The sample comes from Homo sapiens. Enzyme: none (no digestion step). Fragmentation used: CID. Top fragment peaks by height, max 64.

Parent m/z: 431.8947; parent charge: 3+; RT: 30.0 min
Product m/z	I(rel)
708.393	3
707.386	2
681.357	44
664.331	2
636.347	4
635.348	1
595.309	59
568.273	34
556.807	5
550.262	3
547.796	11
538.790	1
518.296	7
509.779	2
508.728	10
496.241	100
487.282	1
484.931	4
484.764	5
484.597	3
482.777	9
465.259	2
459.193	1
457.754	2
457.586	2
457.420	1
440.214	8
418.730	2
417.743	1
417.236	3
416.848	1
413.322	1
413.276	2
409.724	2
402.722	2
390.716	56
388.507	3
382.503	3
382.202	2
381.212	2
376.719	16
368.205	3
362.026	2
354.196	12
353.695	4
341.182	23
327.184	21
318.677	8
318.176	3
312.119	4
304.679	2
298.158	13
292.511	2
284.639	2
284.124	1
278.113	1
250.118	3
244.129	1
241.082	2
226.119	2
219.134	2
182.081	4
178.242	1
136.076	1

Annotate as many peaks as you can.
182.081 [y1 +Y] | 381.212 [y3 +KA] | 496.241 [y4 +D] | 595.309 [y5 +V] | 298.158 [y5 2+] | 708.393 [y6 +L] | 418.730 [y7 2+ +Q] | 482.777 [y8 2+ +K] | 518.296 [y9 2+ +A] | 556.807 [b10 2+] | 409.724 [y7-H2O 2+] | 509.779 [y9-NH3 2+] | 241.082 [b2-H2O] | 312.119 [b3-H2O] | 440.214 [b4-H2O] | 568.273 [b5-H2O] | 284.639 [b5-H2O 2+] | 681.357 [b6-H2O] | 341.182 [b6-H2O 2+] | 390.716 [b7-H2O 2+] | 547.796 [b10-H2O 2+] | 244.129 [internal DK] | 136.076 [immonium Y]

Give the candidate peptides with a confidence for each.
#1 EEAKQLVDKAY 99%